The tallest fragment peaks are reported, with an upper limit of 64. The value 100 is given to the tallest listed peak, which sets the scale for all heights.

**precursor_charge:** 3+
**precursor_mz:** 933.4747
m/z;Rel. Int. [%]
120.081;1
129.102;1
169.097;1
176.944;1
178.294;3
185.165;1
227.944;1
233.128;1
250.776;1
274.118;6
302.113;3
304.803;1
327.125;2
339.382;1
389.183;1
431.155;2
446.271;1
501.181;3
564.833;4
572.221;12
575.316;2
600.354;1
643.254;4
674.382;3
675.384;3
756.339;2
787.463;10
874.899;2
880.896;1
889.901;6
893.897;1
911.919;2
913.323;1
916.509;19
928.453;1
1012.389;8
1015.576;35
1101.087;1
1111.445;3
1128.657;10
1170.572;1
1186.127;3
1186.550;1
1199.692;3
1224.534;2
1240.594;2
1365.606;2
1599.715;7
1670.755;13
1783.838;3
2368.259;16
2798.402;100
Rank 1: N[-17.0265]GFEPASLKEEVGEEAIVELVENGKK (40%)
Precursor neutral mass: 2797.402 Da
Peak identities: imm(F) (120.081), y(1)-H2O (129.102), int(PA) (169.097), a(3) (274.118), b(3) (302.113), b(4) (431.155), y(4) (446.271), y(10)++ (564.833), y(5) (575.316), y(11)++ (600.354), y(6) (674.382), y(7) (787.463), y(8) (916.509), y(9) (1015.576), y(10) (1128.657), y(11) (1199.692), b(15) (1599.715), b(16) (1670.755), b(17) (1783.838), y(22) (2368.259), precursor (2798.402)

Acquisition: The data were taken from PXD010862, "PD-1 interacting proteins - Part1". Sampled organism(s): Mus musculus. Short-term expanded CD4+ T cells were lysed in n-dodecyl-β-maltoside buffer. Affinity purification was on Strep-Tactin beads with D-biotin elution, then tryptic digestion. Analysis was on an Orbitrap Fusion Lumos using DDA HCD for the spectral library and SWATH-MS for quantification. The sample: material: CD4+ effector T cells; extract: Strep-Tactin affinity purification of PD-1 complexes. The protein sample was treated with trypsin for digestion. MS/MS acquired on Orbitrap Fusion Lumos. Fragments with a clear isotope pattern were recalculated as singly charged ions.